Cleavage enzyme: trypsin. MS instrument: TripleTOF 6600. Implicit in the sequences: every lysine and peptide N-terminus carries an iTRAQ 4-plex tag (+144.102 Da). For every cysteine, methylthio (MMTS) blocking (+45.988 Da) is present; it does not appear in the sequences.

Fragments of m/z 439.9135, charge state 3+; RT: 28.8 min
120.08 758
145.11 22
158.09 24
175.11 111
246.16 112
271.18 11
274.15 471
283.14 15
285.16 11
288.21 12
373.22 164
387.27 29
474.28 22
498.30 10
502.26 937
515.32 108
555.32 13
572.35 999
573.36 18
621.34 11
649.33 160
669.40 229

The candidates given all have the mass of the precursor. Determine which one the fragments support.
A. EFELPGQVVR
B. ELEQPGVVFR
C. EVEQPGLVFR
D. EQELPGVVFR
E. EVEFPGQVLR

Best fit: E

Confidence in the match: confident
Peak identities: 572.35 [y5], 502.26 [b3], 120.08 [F immonium], 274.15 [b1], 669.40 [y6], 373.22 [b2], 649.33 [b4], 246.16 [a1], 515.32 [y4], 387.27 [y3], 158.09 [y1-NH3], 474.28 [a3], 283.14 [int(PGQ)], 555.32 [y5-NH3], 288.21 [y2], 621.34 [a4], 271.18 [y2-NH3], 285.16 [int(GQV)], 498.30 [y4-NH3]